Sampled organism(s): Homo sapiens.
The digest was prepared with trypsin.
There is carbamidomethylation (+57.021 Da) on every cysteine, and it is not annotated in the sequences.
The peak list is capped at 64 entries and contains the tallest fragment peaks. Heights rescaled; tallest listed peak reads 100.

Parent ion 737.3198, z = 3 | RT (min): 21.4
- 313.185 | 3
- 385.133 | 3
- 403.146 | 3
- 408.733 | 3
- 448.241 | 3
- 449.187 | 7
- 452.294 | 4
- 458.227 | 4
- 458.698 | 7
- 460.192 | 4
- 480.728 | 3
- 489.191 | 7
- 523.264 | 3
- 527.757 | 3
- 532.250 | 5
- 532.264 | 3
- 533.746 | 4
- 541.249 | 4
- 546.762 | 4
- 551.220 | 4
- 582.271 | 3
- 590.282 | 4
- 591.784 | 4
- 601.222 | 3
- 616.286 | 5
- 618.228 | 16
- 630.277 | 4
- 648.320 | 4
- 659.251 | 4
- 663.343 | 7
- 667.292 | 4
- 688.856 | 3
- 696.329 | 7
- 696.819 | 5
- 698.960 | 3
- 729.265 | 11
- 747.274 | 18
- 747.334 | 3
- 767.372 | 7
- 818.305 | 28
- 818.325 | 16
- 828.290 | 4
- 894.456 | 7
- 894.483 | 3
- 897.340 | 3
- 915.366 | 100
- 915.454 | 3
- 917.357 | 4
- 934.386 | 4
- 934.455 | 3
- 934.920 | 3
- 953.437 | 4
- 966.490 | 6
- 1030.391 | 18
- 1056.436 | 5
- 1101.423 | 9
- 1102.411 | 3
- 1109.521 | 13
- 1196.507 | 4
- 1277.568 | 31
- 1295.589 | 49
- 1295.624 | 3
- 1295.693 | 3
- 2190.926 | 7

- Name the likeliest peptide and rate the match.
  VDQALHTQTDADPAEEY(+79.97)AR
Assignment confidence: 99%
Lower-ranked matches: none in contention

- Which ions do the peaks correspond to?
  915.366 -> y7 | 1295.589 -> b12 | 1277.568 -> b12-H2O | 818.305 -> y6 | 747.274 -> y5 | 1030.391 -> y8 | 618.228 -> y4 | 1109.521 -> b10 | 729.265 -> y5-H2O | 1101.423 -> y9 | 489.191 -> y3 | 449.187 -> y7-H2O^2+ | 696.819 -> b13^2+ | 659.251 -> y11^2+ | 934.386 -> y16^2+ | 551.220 -> y9^2+ | 546.762 -> b10-NH3^2+ | 582.271 -> b11-NH3^2+ | 897.340 -> y7-H2O | 313.185 -> internal QAL | 403.146 -> internal TDAD

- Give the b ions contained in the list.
  b10, b12 and b13.

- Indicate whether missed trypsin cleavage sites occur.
  None.

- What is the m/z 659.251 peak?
  m/z 659.251 is due to y11^2+, that is, the last 11 residues (TDADPAEEYAR), charge 2+.